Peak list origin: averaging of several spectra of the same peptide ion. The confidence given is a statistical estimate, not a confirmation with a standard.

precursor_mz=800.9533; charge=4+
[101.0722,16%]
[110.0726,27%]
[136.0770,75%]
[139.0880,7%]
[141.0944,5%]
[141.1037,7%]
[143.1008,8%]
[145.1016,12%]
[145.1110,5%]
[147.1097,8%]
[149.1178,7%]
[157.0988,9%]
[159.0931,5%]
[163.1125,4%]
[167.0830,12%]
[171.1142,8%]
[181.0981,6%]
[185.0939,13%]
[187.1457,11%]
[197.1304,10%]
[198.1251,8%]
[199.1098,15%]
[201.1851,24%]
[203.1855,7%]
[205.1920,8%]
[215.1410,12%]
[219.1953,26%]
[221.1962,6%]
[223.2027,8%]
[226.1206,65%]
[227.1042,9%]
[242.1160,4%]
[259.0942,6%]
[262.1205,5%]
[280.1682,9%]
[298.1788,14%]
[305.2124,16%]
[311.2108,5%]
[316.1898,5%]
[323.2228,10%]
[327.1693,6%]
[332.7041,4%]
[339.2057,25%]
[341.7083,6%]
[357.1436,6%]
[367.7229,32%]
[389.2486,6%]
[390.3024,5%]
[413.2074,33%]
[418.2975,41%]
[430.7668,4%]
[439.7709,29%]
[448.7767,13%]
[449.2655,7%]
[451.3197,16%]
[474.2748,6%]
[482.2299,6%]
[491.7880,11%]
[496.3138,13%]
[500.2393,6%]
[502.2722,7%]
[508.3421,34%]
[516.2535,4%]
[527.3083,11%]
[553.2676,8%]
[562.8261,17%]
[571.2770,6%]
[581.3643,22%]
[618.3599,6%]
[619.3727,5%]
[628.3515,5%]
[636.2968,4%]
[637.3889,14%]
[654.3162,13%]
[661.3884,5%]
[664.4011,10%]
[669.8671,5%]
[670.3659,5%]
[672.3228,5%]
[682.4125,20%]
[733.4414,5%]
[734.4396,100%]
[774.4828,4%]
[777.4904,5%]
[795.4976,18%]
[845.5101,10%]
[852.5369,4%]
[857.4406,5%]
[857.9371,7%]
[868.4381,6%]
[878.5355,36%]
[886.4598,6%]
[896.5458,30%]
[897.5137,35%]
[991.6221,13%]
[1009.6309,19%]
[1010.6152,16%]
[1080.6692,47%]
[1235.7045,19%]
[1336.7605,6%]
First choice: (+304.21)-IYTLTLAPSLDSATITPQIYPEGK(+304.21)
Probability: 99%
PTMs: an iTRAQ 8-plex tag on the N-terminus and an iTRAQ 8-plex tag on K24 | Theoretical neutral mass: 3199.7842 Da | Protein: ATP-dependent 6-phosphofructokinase isozyme 2 (pfkB, P06999) | Taxon: Escherichia coli | Residues whose order the peaks leave open: P8-I15, P17-I19
Annotation: 101.0722 = Q immonium; 136.0770 = Y immonium; 157.0988 = internal PS-CO; 167.0830 = internal PS-H2O; 171.1142 = internal TP-CO; 181.0981 = internal TP-H2O; 185.0939 = internal PS; 187.1457 = internal TL-CO; 197.1304 = internal TL-H2O; 198.1251 = internal PQ-CO; 199.1098 = internal TP; 215.1410 = internal TL; 226.1206 = internal PQ; 227.1042 = internal PE; 280.1682 = internal PSL-H2O; 298.1788 = internal PSL; 305.2124 = cleaved tag; 316.1898 = internal TLT; 327.1693 = internal TPQ; 339.2057 = internal PQI; 367.7229 = y4²⁺; 390.3024 = a1; 413.2074 = internal PSLD; 418.2975 = b1; 451.3197 = y1; 500.2393 = internal PSLDS; 502.2722 = internal PQIY; 508.3421 = y2; 571.2770 = internal PSLDSA; 581.3643 = b2; 618.3599 = y8²⁺; 619.3727 = y3-H2O; 637.3889 = y3; 664.4011 = b3-H2O; 682.4125 = b3; 734.4396 = y4; 777.4904 = b4-H2O; 795.4976 = b4; 878.5355 = b5-H2O; 896.5458 = b5; 897.5137 = y5; 991.6221 = b6-H2O; 1009.6309 = b6; 1080.6692 = b7; 1235.7045 = y8; 1336.7605 = y9

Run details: Organism: Escherichia coli. For these spectra the fragmentation method was HCD.